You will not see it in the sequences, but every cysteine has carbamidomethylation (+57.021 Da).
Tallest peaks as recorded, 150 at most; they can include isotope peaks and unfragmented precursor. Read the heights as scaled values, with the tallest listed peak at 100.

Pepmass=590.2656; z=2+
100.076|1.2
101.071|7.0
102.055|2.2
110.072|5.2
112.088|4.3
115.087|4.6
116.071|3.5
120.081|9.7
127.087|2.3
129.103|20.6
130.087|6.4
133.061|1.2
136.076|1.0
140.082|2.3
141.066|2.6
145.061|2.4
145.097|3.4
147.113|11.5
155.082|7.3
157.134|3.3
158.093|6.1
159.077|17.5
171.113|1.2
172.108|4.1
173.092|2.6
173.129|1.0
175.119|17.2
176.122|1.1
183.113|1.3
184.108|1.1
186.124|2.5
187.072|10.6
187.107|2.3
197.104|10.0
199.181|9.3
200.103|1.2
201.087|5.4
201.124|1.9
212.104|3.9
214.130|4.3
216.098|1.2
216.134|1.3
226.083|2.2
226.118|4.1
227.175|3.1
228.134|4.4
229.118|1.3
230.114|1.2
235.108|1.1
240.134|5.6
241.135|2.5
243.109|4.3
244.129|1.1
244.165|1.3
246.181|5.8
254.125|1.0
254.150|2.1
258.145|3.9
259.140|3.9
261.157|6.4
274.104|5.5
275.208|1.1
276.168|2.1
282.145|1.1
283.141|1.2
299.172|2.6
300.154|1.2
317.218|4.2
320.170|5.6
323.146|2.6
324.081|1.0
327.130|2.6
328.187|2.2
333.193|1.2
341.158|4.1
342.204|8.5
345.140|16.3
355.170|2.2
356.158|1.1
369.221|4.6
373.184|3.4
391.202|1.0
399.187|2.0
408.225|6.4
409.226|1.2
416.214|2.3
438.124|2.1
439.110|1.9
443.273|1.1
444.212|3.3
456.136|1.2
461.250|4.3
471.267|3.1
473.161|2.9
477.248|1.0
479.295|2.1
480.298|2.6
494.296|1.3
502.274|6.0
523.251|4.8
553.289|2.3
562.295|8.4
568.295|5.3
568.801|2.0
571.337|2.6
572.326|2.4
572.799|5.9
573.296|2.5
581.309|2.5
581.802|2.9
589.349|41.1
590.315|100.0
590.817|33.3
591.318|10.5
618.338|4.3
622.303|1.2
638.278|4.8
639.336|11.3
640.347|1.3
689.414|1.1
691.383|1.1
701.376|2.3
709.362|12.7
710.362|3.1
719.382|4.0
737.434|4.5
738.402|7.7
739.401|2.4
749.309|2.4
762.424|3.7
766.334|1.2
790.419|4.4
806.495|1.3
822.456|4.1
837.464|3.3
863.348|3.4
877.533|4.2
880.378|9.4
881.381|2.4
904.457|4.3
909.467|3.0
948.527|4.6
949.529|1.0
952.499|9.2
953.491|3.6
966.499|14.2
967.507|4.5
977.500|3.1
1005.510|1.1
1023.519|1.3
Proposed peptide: DAINQDDFNK
Match probability: 99%
Formula: C49H74N14O20; Calculated monoisotopic mass: 1178.5204 Da; Share of listed intensity explained: 17%; Cleavages seen: 8 of 9; Protein match: Proteasome 26S subunit (rpt-4, Q7S2J5); Residues: 361-370; Species: Neurospora crassa; Precursor neutral mass: 1178.517 Da; Stretches of unproven order: D1-A2
Peak identities: y1+ +K at 147.11, y2+ +N at 261.16, y3+ +F at 408.23, y4+ +D at 523.25, y5+ +D at 638.28, y6+ +Q at 766.33, y7+ +N at 880.38, b2+ +DA at 187.07, b3+ +I at 300.15, y1-H2O+ at 129.10, y1-NH3+ at 130.09, y2-NH3+ at 244.13, y3-NH3+ at 391.20, y6-NH3+ at 749.31, y7-NH3+ at 863.35, b3-H2O+ at 282.15, a2+ at 159.08, immonium Q at 101.07, immonium F at 120.08, y3+ isotope at 409.23, y7+ isotope at 881.38

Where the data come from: The sample is from Neurospora crassa. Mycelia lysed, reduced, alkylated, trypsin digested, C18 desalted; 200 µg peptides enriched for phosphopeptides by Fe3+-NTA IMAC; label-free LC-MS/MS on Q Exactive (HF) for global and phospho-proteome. Sample conditions: strain: FGSC 2489; genotype: wild type; medium: Vogel's salts, pre-grown on 2% sucrose; treatment: D-galacturonic acid + L-rhamnose; dose: 1 mM each; time: 2 minute. Cleavage enzyme: trypsin.